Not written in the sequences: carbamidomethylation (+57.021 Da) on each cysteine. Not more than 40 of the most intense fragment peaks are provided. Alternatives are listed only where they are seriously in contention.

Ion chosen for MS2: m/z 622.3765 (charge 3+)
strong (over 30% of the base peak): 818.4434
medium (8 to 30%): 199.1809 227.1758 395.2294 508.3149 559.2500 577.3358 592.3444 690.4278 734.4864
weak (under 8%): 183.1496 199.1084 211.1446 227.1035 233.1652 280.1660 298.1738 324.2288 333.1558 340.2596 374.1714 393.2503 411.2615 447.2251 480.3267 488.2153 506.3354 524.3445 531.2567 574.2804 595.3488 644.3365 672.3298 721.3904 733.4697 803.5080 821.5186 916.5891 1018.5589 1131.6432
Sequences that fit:
  LLLPSPILSIPEFNALK - 99%
Modified residues: none; Error: +0.2 ppm; Share of listed intensity explained: 79%; Bond coverage: 8 of 16; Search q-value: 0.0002; Taxon: Sordaria macrospora; Measured neutral mass: 1864.108 Da; Residues whose order the peaks leave open: P4-S5, P6-I7, S9-I10, F13-K17
Peak annotations: 183.1496 = internal-LP-CO | 199.1084 = internal-PE-CO | 199.1809 = a(2) | 211.1446 = internal-LP | 227.1035 = internal-PE | 227.1758 = b(2) | 324.2288 = internal-LLP | 333.1558 = internal-FNA | 340.2596 = b(3) | 374.1714 = internal-PEF | 395.2294 = internal-LPSP | 411.2615 = internal-LLPS | 488.2153 = internal-PEFN | 506.3354 = b(5)-H2O | 508.3149 = internal-PSPIL | 524.3445 = b(5) | 559.2500 = internal-PEFNA | 592.3444 = y(5) | 595.3488 = internal-PSPILS | 721.3904 = y(6) | 734.4864 = b(7) | 818.4434 = y(7) | 916.5891 = b(9)-H2O | 1018.5589 = y(9) | 1131.6432 = y(10)

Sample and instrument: Origin (species): Sordaria macrospora. Conditions of this sample: material: mycelium; medium: Sordaria Westergaard's medium with 50 nM biotin and 40 mg/L arginine; time: 4 days growth; treatment: biotin boost 10 µM, 30 min; extract: biotin affinity purification (Strep-Tactin). Enzyme used for proteolysis: trypsin. Acquisition instrument: Q Exactive HF. Processing: isotope clusters collapsed and converted to charge 1; other peaks left as measured.